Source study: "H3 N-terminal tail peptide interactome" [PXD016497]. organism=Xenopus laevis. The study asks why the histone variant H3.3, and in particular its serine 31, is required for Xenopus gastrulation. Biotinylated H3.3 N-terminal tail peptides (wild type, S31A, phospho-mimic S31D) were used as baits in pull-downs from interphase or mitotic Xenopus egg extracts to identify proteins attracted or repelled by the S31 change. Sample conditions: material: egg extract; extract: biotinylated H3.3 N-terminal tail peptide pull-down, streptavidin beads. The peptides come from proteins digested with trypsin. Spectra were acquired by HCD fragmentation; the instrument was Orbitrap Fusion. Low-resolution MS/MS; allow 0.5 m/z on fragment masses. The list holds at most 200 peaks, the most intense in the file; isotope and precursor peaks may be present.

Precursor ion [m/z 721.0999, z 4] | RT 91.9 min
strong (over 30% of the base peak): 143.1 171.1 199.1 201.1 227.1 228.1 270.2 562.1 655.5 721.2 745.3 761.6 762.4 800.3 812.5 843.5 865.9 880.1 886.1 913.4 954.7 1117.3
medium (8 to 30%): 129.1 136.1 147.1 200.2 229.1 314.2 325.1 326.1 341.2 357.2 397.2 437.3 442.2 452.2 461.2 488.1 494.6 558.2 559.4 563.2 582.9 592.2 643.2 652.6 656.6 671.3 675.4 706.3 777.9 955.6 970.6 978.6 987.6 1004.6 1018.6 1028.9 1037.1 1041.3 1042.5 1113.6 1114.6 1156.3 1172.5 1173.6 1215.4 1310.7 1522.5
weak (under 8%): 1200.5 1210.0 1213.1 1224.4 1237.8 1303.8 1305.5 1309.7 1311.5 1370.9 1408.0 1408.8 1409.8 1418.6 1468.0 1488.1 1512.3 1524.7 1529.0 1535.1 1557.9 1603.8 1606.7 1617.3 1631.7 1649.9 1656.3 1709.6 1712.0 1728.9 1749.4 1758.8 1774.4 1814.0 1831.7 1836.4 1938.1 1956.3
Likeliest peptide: GLVQANPEVAMDC[+31.9898]IVHMTQHITSAQR [0.75] / GLVQANPEVAM[+31.9898]DCIVHMTQHITSAQR [0.10]
Source protein: acetyl-CoA carboxylase (LOC108715603, A0A1L8HZX3)
Organism: Xenopus laevis
Measured neutral mass: 2880.370 Da
Ion assignments, assuming the first: 143.1 (a2) | 171.1 (b2) | 270.2 (b3) | 357.2 (y3-NH3) | 452.2 (b5-NH3) | 461.2 (y4) | 562.1 (y5) | 655.5 (y11++) | 675.4 (y6) | 761.6 (y13++) | 777.9 (b15-H2O++) | 812.5 (y7) | 978.6 (y17-H2O++) | 987.6 (y17++) | 1037.1 (y18++) | 1172.5 (y10) | 1173.6 (y10 isotope) | 1309.7 (y11)